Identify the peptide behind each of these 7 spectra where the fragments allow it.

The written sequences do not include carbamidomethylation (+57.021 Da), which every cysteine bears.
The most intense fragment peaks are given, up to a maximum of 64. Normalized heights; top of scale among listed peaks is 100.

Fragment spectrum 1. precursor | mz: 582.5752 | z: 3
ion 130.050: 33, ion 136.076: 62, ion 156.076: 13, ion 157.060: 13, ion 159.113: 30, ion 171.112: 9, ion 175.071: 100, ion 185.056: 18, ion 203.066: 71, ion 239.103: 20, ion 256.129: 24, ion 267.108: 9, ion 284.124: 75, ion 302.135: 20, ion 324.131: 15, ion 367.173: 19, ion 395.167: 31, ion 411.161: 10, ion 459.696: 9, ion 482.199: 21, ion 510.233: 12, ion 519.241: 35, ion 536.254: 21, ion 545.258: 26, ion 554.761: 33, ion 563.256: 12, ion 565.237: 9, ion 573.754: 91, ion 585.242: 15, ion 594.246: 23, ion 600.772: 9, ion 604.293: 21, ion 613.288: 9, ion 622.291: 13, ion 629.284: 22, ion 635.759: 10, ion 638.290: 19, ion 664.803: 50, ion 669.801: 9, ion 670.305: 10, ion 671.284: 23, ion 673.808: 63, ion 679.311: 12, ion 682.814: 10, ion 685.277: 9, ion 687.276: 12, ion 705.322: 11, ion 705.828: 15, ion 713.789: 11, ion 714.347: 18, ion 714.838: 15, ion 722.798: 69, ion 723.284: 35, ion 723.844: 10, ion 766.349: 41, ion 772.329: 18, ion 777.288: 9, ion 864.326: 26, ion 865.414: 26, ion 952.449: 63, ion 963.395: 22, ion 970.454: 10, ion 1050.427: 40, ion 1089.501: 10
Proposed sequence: DSVAGEHSVSGRSS[+79.9663]AYG (confidence 50%); else DSVAGEHSVSGRS[+79.9663]SAYG (confidence 45%)
Fragment assignments (best match):
ion 130.050: 33 (none), ion 136.076: 62 (Y immonium), ion 156.076: 13 (none), ion 157.060: 13 (none), ion 159.113: 30 (none), ion 171.112: 9 (internal VA), ion 175.071: 100 (a2), ion 185.056: 18 (b2-H2O), ion 203.066: 71 (b2), ion 239.103: 20 (y2), ion 256.129: 24 (none), ion 267.108: 9 (internal EH), ion 284.124: 75 (b3-H2O), ion 302.135: 20 (b3), ion 324.131: 15 (internal GEH), ion 367.173: 19 (none), ion 395.167: 31 (internal AGEH), ion 411.161: 10 (internal GEHS), ion 459.696: 9 (none), ion 482.199: 21 (y9²⁺), ion 510.233: 12 (none), ion 519.241: 35 (none), ion 536.254: 21 (none), ion 545.258: 26 (y11-H3PO4²⁺), ion 554.761: 33 (none), ion 563.256: 12 (none), ion 565.237: 9 (none), ion 573.754: 91 (none), ion 585.242: 15 (y11-H2O²⁺), ion 594.246: 23 (y11²⁺), ion 600.772: 9 (none), ion 604.293: 21 (none), ion 613.288: 9 (none), ion 622.291: 13 (y6-H3PO4), ion 629.284: 22 (none), ion 635.759: 10 (none), ion 638.290: 19 (y13-H3PO4²⁺), ion 664.803: 50 (none), ion 669.801: 9 (b14-H3PO4²⁺), ion 670.305: 10 (b14-H3PO4²⁺ M+1), ion 671.284: 23 (none), ion 673.808: 63 (y14-H3PO4²⁺), ion 679.311: 12 (y7-H3PO4), ion 682.814: 10 (none), ion 685.277: 9 (none), ion 687.276: 12 (y13²⁺), ion 705.322: 11 (b15-H3PO4²⁺), ion 705.828: 15 (b15-H3PO4²⁺ M+1), ion 713.789: 11 (y14-H2O²⁺), ion 714.347: 18 (none), ion 714.838: 15 (none), ion 722.798: 69 (y14²⁺), ion 723.284: 35 (none), ion 723.844: 10 (none), ion 766.349: 41 (y8-H3PO4), ion 772.329: 18 (y15²⁺), ion 777.288: 9 (y7), ion 864.326: 26 (y8), ion 865.414: 26 (y9-H3PO4), ion 952.449: 63 (y10-H3PO4), ion 963.395: 22 (y9), ion 970.454: 10 (none), ion 1050.427: 40 (y10), ion 1089.501: 10 (y11-H3PO4)

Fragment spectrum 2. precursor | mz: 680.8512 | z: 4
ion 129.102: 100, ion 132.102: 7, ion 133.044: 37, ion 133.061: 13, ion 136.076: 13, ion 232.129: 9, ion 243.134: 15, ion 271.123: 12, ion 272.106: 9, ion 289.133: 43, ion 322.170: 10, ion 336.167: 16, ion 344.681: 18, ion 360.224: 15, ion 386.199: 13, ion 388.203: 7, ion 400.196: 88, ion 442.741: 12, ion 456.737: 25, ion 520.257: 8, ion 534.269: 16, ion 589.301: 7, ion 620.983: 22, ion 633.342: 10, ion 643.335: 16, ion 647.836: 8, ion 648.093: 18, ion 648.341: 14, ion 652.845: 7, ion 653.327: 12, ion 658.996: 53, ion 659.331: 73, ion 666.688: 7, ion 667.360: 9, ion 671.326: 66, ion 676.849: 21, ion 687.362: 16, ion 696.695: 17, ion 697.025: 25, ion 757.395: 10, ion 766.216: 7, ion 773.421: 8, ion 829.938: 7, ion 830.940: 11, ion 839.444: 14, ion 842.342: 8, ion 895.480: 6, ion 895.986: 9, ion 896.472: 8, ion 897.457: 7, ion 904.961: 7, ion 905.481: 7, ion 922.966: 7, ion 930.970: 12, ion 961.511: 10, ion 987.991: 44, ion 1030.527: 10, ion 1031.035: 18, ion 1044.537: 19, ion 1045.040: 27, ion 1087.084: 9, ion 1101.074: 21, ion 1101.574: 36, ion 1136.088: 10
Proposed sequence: DRVYHQLMGHRPQLENLLCKVN (confidence 99%)
Molecular formula: C117H190N38O33S2
Intensity explained: 65%
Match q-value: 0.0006
Fragment assignments:
ion 129.102: 100 (none), ion 132.102: 7 (none), ion 133.044: 37 (C(cam) immonium), ion 133.061: 13 (y1), ion 136.076: 13 (Y immonium), ion 232.129: 9 (y2), ion 243.134: 15 (internal LE), ion 271.123: 12 (none), ion 272.106: 9 (none), ion 289.133: 43 (internal CK), ion 322.170: 10 (none), ion 336.167: 16 (b5²⁺), ion 344.681: 18 (none), ion 360.224: 15 (y3), ion 386.199: 13 (none), ion 388.203: 7 (internal CKV), ion 400.196: 88 (b6²⁺), ion 442.741: 12 (none), ion 456.737: 25 (b7²⁺), ion 520.257: 8 (y4), ion 534.269: 16 (b4), ion 589.301: 7 (none), ion 620.983: 22 (b15³⁺), ion 633.342: 10 (y5), ion 643.335: 16 (a5), ion 647.836: 8 (none), ion 648.093: 18 (none), ion 648.341: 14 (none), ion 652.845: 7 (none), ion 653.327: 12 (none), ion 658.996: 53 (b16³⁺), ion 659.331: 73 (b16³⁺ M+1), ion 666.688: 7 (none), ion 667.360: 9 (none), ion 671.326: 66 (b5), ion 676.849: 21 (none), ion 687.362: 16 (none), ion 696.695: 17 (b17³⁺), ion 697.025: 25 (b17³⁺ M+1), ion 757.395: 10 (none), ion 766.216: 7 (none), ion 773.421: 8 (none), ion 829.938: 7 (none), ion 830.940: 11 (y14-NH3²⁺), ion 839.444: 14 (y14²⁺), ion 842.342: 8 (none), ion 895.480: 6 (none), ion 895.986: 9 (none), ion 896.472: 8 (none), ion 897.457: 7 (none), ion 904.961: 7 (y15²⁺), ion 905.481: 7 (none), ion 922.966: 7 (none), ion 930.970: 12 (b15²⁺), ion 961.511: 10 (y16²⁺), ion 987.991: 44 (b16²⁺), ion 1030.527: 10 (none), ion 1031.035: 18 (none), ion 1044.537: 19 (b17²⁺), ion 1045.040: 27 (b17²⁺ M+1), ion 1087.084: 9 (none), ion 1101.074: 21 (b18²⁺), ion 1101.574: 36 (b18²⁺ M+1), ion 1136.088: 10 (none)

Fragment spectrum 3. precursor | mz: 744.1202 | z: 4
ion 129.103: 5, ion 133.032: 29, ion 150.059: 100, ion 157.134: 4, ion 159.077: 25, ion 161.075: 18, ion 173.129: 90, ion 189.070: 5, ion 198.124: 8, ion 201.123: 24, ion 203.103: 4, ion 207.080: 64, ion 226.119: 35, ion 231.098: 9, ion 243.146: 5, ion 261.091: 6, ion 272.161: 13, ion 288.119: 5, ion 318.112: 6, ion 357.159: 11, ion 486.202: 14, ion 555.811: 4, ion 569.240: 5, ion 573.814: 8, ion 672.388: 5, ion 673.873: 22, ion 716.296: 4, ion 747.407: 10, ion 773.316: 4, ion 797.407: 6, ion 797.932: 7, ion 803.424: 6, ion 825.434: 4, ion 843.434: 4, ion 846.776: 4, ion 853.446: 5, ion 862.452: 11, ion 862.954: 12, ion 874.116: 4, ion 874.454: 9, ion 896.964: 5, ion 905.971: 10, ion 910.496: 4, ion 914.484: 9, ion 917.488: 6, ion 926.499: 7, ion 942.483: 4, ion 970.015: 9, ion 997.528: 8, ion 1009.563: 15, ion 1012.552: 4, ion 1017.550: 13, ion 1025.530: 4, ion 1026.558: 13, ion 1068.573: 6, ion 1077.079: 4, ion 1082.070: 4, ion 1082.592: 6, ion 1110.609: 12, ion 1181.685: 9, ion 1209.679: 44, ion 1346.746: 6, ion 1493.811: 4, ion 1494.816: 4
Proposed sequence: SIAIMRPNNLVHFTESKLPQMETEGM (confidence 99%)
Molecular formula: C128H209N35O40S3
Intensity explained: 75%
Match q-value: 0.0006
Fragment assignments:
ion 129.103: 5 (none), ion 133.032: 29 (none), ion 150.059: 100 (y1), ion 157.134: 4 (none), ion 159.077: 25 (none), ion 161.075: 18 (none), ion 173.129: 90 (a2), ion 189.070: 5 (y2-H2O), ion 198.124: 8 (internal PQ-CO), ion 201.123: 24 (b2), ion 203.103: 4 (internal TE-CO), ion 207.080: 64 (y2), ion 226.119: 35 (internal PQ), ion 231.098: 9 (internal TE), ion 243.146: 5 (none), ion 261.091: 6 (internal ME), ion 272.161: 13 (b3), ion 288.119: 5 (internal TEG), ion 318.112: 6 (y3-H2O), ion 357.159: 11 (internal PQM), ion 486.202: 14 (internal PQME), ion 555.811: 4 (b10²⁺), ion 569.240: 5 (none), ion 573.814: 8 (none), ion 672.388: 5 (b6), ion 673.873: 22 (b12²⁺), ion 716.296: 4 (internal PQMETE), ion 747.407: 10 (b13²⁺), ion 773.316: 4 (none), ion 797.407: 6 (none), ion 797.932: 7 (b14²⁺), ion 803.424: 6 (b21³⁺), ion 825.434: 4 (none), ion 843.434: 4 (none), ion 846.776: 4 (none), ion 853.446: 5 (b15-H2O²⁺), ion 862.452: 11 (b15²⁺), ion 862.954: 12 (b15²⁺ M+1), ion 874.116: 4 (none), ion 874.454: 9 (none), ion 896.964: 5 (b16-H2O²⁺), ion 905.971: 10 (b16²⁺), ion 910.496: 4 (none), ion 914.484: 9 (none), ion 917.488: 6 (none), ion 926.499: 7 (none), ion 942.483: 4 (none), ion 970.015: 9 (b17²⁺), ion 997.528: 8 (b9), ion 1009.563: 15 (none), ion 1012.552: 4 (none), ion 1017.550: 13 (b18-H2O²⁺), ion 1025.530: 4 (none), ion 1026.558: 13 (b18²⁺), ion 1068.573: 6 (none), ion 1077.079: 4 (none), ion 1082.070: 4 (none), ion 1082.592: 6 (none), ion 1110.609: 12 (b10), ion 1181.685: 9 (a11), ion 1209.679: 44 (b11), ion 1346.746: 6 (b12), ion 1493.811: 4 (b13), ion 1494.816: 4 (b13 M+1)

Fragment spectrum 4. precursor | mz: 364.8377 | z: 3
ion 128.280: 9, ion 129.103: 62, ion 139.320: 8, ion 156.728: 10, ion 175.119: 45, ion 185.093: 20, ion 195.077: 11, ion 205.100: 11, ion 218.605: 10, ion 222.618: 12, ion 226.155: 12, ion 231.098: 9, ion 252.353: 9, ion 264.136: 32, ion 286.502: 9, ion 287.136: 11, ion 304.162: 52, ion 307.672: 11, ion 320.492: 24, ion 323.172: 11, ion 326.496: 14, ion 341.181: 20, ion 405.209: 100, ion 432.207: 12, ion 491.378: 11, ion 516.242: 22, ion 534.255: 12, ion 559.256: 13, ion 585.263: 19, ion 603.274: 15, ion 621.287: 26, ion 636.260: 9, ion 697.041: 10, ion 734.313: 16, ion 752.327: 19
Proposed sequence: DPKMSETER (confidence 99%)
Molecular formula: C43H73N13O18S
Intensity explained: 61%
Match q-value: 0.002
Fragment assignments:
ion 128.280: 9 (none), ion 129.103: 62 (none), ion 139.320: 8 (none), ion 156.728: 10 (none), ion 175.119: 45 (y1), ion 185.093: 20 (a2), ion 195.077: 11 (b2-H2O), ion 205.100: 11 (none), ion 218.605: 10 (none), ion 222.618: 12 (none), ion 226.155: 12 (internal PK), ion 231.098: 9 (internal ET), ion 252.353: 9 (none), ion 264.136: 32 (none), ion 286.502: 9 (none), ion 287.136: 11 (y2-NH3), ion 304.162: 52 (y2), ion 307.672: 11 (none), ion 320.492: 24 (none), ion 323.172: 11 (b3-H2O), ion 326.496: 14 (y8³⁺), ion 341.181: 20 (b3), ion 405.209: 100 (y3), ion 432.207: 12 (none), ion 491.378: 11 (none), ion 516.242: 22 (y4-H2O), ion 534.255: 12 (y4), ion 559.256: 13 (b5), ion 585.263: 19 (none), ion 603.274: 15 (y5-H2O), ion 621.287: 26 (y5), ion 636.260: 9 (none), ion 697.041: 10 (none), ion 734.313: 16 (y6-H2O), ion 752.327: 19 (y6)

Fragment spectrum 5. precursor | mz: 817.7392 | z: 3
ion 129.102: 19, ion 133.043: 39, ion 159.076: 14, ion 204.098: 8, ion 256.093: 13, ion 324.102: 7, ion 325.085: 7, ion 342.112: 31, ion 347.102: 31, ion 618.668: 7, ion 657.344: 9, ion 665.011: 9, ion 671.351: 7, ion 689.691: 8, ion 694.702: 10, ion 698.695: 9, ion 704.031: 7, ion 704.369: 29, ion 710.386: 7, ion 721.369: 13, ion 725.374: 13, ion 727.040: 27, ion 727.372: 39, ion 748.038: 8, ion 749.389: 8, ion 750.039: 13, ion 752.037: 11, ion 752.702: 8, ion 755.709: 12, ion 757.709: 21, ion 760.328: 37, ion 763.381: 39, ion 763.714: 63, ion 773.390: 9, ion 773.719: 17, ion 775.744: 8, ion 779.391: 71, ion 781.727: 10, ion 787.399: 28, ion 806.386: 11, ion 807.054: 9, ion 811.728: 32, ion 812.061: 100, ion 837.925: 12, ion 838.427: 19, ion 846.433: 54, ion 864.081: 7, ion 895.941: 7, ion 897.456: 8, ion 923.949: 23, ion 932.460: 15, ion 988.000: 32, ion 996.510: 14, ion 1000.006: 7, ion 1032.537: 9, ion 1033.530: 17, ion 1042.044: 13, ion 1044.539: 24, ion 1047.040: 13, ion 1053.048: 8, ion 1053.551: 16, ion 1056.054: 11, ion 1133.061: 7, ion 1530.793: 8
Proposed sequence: DACLKGN[+0.9840]FRGRRYKCLICY (confidence 90%)
Molecular formula: C105H167N33O29S3
Intensity explained: 51%
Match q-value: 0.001
Fragment assignments:
ion 129.102: 19 (none), ion 133.043: 39 (C(cam) immonium), ion 159.076: 14 (a2), ion 204.098: 8 (none), ion 256.093: 13 (none), ion 324.102: 7 (y2-H2O), ion 325.085: 7 (none), ion 342.112: 31 (y2), ion 347.102: 31 (b3), ion 618.668: 7 (none), ion 657.344: 9 (none), ion 665.011: 9 (none), ion 671.351: 7 (none), ion 689.691: 8 (none), ion 694.702: 10 (none), ion 698.695: 9 (none), ion 704.031: 7 (none), ion 704.369: 29 (none), ion 710.386: 7 (none), ion 721.369: 13 (none), ion 725.374: 13 (none), ion 727.040: 27 (none), ion 727.372: 39 (none), ion 748.038: 8 (none), ion 749.389: 8 (none), ion 750.039: 13 (none), ion 752.037: 11 (none), ion 752.702: 8 (none), ion 755.709: 12 (y17³⁺), ion 757.709: 21 (none), ion 760.328: 37 (b7), ion 763.381: 39 (none), ion 763.714: 63 (none), ion 773.390: 9 (none), ion 773.719: 17 (none), ion 775.744: 8 (none), ion 779.391: 71 (y18³⁺), ion 781.727: 10 (none), ion 787.399: 28 (none), ion 806.386: 11 (none), ion 807.054: 9 (none), ion 811.728: 32 (prec-H2O³⁺), ion 812.061: 100 (prec-NH3³⁺), ion 837.925: 12 (y12-NH3²⁺), ion 838.427: 19 (y12-NH3²⁺ M+1), ion 846.433: 54 (y12²⁺), ion 864.081: 7 (none), ion 895.941: 7 (none), ion 897.456: 8 (none), ion 923.949: 23 (y14-NH3²⁺), ion 932.460: 15 (y14²⁺), ion 988.000: 32 (y15-NH3²⁺), ion 996.510: 14 (y15²⁺), ion 1000.006: 7 (none), ion 1032.537: 9 (none), ion 1033.530: 17 (none), ion 1042.044: 13 (none), ion 1044.539: 24 (y16-NH3²⁺), ion 1047.040: 13 (b17-NH3²⁺), ion 1053.048: 8 (y16²⁺), ion 1053.551: 16 (y16²⁺ M+1), ion 1056.054: 11 (none), ion 1133.061: 7 (y17²⁺), ion 1530.793: 8 (none)

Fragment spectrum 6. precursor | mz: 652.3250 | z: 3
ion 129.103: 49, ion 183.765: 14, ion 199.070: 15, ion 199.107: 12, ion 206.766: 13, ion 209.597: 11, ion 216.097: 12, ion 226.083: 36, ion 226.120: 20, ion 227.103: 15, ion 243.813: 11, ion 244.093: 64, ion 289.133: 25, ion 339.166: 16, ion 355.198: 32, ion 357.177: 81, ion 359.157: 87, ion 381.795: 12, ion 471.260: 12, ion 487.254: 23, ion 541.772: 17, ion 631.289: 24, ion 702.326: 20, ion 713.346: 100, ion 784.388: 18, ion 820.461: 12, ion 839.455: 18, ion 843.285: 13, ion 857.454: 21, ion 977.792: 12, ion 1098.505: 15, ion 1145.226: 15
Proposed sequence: ENLLCKVNEAAPEKPQD (confidence 90%)
Molecular formula: C82H135N23O30S
Intensity explained: 72%
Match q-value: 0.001
Fragment assignments:
ion 129.103: 49 (none), ion 183.765: 14 (none), ion 199.070: 15 (none), ion 199.107: 12 (internal PE-CO), ion 206.766: 13 (none), ion 209.597: 11 (none), ion 216.097: 12 (a2), ion 226.083: 36 (b2-H2O), ion 226.120: 20 (internal PQ), ion 227.103: 15 (internal PE), ion 243.813: 11 (none), ion 244.093: 64 (b2), ion 289.133: 25 (internal CK), ion 339.166: 16 (b3-H2O), ion 355.198: 32 (internal PEK), ion 357.177: 81 (b3), ion 359.157: 87 (y3), ion 381.795: 12 (none), ion 471.260: 12 (internal KVNE), ion 487.254: 23 (y4), ion 541.772: 17 (b9-H2O²⁺), ion 631.289: 24 (none), ion 702.326: 20 (none), ion 713.346: 100 (y6), ion 784.388: 18 (y7), ion 820.461: 12 (none), ion 839.455: 18 (none), ion 843.285: 13 (none), ion 857.454: 21 (b7), ion 977.792: 12 (none), ion 1098.505: 15 (y10), ion 1145.226: 15 (none)

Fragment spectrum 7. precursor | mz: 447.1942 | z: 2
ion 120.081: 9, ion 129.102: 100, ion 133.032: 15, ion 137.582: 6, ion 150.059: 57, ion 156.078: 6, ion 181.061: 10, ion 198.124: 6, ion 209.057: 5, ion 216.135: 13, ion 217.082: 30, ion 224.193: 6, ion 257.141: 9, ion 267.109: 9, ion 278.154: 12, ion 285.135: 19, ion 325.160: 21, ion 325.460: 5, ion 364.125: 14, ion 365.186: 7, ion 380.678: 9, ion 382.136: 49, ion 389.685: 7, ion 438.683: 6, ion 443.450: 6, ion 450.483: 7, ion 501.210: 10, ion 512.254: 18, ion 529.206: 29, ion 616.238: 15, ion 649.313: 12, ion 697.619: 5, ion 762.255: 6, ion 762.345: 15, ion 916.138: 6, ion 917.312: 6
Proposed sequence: DEHFSKM (confidence 99%)
Molecular formula: C38H56N10O13S
Intensity explained: 64%
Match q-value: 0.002
Fragment assignments:
ion 120.081: 9 (F immonium), ion 129.102: 100 (none), ion 133.032: 15 (none), ion 137.582: 6 (none), ion 150.059: 57 (y1), ion 156.078: 6 (none), ion 181.061: 10 (none), ion 198.124: 6 (internal SK-H2O), ion 209.057: 5 (none), ion 216.135: 13 (internal SK), ion 217.082: 30 (a2), ion 224.193: 6 (none), ion 257.141: 9 (internal HF-CO), ion 267.109: 9 (internal EH), ion 278.154: 12 (y2), ion 285.135: 19 (internal HF), ion 325.160: 21 (y5²⁺), ion 325.460: 5 (none), ion 364.125: 14 (b3-H2O), ion 365.186: 7 (y3), ion 380.678: 9 (y6-H2O²⁺), ion 382.136: 49 (b3), ion 389.685: 7 (y6²⁺), ion 438.683: 6 (prec-NH3²⁺), ion 443.450: 6 (none), ion 450.483: 7 (none), ion 501.210: 10 (a4), ion 512.254: 18 (y4), ion 529.206: 29 (b4), ion 616.238: 15 (b5), ion 649.313: 12 (y5), ion 697.619: 5 (none), ion 762.255: 6 (none), ion 762.345: 15 (none), ion 916.138: 6 (none), ion 917.312: 6 (none)

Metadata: Proteolytic enzyme: Asp-N. The spectra come from Orbitrap Exploris 480, and fragmentation was by HCD.